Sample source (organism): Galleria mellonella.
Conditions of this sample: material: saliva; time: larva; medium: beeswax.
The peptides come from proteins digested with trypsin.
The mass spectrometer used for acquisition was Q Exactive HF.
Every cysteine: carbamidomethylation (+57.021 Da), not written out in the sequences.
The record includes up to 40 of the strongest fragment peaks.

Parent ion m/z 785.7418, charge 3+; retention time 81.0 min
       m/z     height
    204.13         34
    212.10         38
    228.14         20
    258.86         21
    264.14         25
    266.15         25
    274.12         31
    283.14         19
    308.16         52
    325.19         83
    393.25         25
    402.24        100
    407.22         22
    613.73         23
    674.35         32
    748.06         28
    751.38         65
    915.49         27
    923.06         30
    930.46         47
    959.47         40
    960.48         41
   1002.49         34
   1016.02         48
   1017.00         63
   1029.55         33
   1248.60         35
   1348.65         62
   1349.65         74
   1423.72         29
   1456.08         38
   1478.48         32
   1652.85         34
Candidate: NPLLNVDAAVTYFLQNSAPTGK with a sodium ion in place of a proton (+21.982 Da); the site is not settled, probability 40%
Labelled peaks:
| m/z | ion |
|---|---|
| 204.13 | y2 |
| 212.10 | b2 |
| 228.14 | y5-H2O++ |
| 308.16 | b3-NH3 |
| 325.19 | b3 |
| 402.24 | y4 |
| 674.35 | y7 |
| 915.49 | y9 |
| 959.47 | y18++ |
| 1016.02 | y19++ |